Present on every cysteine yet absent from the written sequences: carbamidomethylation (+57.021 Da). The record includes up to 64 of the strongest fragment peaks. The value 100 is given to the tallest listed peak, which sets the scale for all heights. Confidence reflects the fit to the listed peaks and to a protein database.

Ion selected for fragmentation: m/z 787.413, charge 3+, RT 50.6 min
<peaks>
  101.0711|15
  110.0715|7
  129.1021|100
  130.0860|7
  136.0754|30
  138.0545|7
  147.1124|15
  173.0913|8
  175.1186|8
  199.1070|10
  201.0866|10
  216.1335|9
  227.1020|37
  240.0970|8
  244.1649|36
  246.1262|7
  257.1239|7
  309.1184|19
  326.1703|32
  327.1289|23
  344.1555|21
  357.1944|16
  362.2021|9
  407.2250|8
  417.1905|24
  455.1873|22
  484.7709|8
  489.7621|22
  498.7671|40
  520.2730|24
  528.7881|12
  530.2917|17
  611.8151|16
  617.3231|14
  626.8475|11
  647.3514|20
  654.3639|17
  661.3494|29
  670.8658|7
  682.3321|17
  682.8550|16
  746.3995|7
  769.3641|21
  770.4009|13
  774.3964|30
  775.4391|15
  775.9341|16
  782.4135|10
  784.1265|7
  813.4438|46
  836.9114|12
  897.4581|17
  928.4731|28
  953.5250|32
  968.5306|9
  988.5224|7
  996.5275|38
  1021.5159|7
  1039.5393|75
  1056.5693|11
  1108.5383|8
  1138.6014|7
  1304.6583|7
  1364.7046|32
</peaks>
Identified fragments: 147.11 (y1), 362.20 (y3), 530.29 (y5), 617.32 (y6), 813.44 (y8), 407.23 (y8++), 928.47 (y9), 1056.57 (y10), 528.79 (y10++), 626.85 (y12++), 953.53 (y18++), 327.13 (b3), 455.19 (b4), 1021.52 (b9), 1108.54 (b10), 1304.66 (b12), 774.40 (b14++), 129.10 (y1-H2O), 130.09 (y1-NH3), 173.09 (y3-NH3++), 1039.54 (y10-NH3), 520.27 (y10-NH3++), 1138.60 (y11-NH3), 309.12 (b3-H2O), 344.16 (int(SQQ)), 357.19 (int(PMK)), 654.36 (int(PMKPIS)), 101.07 (imm Q)
Proposed sequence: (-17.03)-QSQQPMKPISPVKDPVSPASQK
ID confidence: 0.99
Also possible: -
Elemental formula: C103H170N28O33S; Calculated monoisotopic mass: 2359.2206 Da; Share of listed intensity explained: 50%; Cleavages seen: 11 of 21; Protein: TP53-binding protein 1 (TP53BP1, Q12888); Residues whose order the peaks leave open: Q1-Q3, P5-I9, P11-V12, P15-V16, P18-A19, S20-Q21
Apparently also in the isolation window: RMEPPASKVPEVPTAPATDAAPK, charge 3, m/z 787.41; its peaks: 244.16 (y2), 417.19 (b3), 682.33 (b6), 769.36 (b7), 770.40 (y8), 897.46 (b8), 996.53 (b9), 1364.70 (y14)

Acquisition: The sample was obtained from Homo sapiens. Recorded for this sample: method: strong cation exchange fractionation; extract: strong cation exchange peptide fraction; fraction: SCX fraction 5. The protease here was trypsin. The peptide ions were fragmented by HCD.